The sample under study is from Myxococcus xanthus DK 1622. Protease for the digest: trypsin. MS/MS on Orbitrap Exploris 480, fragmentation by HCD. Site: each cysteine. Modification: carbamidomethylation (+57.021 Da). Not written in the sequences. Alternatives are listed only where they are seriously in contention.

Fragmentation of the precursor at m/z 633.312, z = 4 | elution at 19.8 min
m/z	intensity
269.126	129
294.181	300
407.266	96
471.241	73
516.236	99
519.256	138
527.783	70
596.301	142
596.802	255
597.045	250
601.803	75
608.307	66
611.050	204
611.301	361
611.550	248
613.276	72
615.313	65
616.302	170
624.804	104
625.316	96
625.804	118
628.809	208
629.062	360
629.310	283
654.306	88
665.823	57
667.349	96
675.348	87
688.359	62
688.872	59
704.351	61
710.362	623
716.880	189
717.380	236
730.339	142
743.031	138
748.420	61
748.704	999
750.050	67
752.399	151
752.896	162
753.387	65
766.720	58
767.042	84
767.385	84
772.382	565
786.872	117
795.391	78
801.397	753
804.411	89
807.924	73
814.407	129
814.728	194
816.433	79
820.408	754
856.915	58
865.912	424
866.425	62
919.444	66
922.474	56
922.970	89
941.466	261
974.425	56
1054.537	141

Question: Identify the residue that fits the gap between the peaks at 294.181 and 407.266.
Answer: The observed gap, 113.085, agrees with the residue mass of leucine or isoleucine (L/I), 113.084.

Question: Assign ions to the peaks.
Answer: y2 = 294.181 | y3 = 407.266 | y6 = 804.411 | y7 = 941.466 | y7++ = 471.241 | y8 = 1054.537 | y8++ = 527.783 | y9++ = 596.301 | y11++ = 688.359 | y12++ = 716.880 | y13++ = 752.399 | y14++ = 816.433 | y16++ = 922.474 | y16+++ = 615.313 | y17+++ = 667.349 | y18+++ = 710.362 | y19+++ = 748.704 | y20+++ = 772.382 | y21+++ = 801.397 | y22+++ = 820.408 | b16++ = 795.391 | y8-NH3++ = 519.256 | y14-NH3++ = 807.924 | b4-H2O = 269.126 | b13-H2O++ = 625.804 | b15-NH3++ = 730.339 | b16-NH3++ = 786.872 | b18-H2O++ = 919.444 | parent-H2O++++ = 628.809 | parent-NH3++++ = 629.062 | parent-NH3++++ iso1 = 629.310 | y12++ iso1 = 717.380 | y13++ iso1 = 752.896 | y16++ iso1 = 922.970

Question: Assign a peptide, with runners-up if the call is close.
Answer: AGSADERPDQAGLAHLHEHMLFK - secure, 99%

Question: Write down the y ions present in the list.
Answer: y2, y3, y6, y7, y8, y9, y11, y12, y13, y14, y16, y17, y18, y19, y20, y21 and y22.

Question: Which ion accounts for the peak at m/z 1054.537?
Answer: Ion y8 is the peak at m/z 1054.537: the last 8 residues (LHEHMLFK), charge 1+.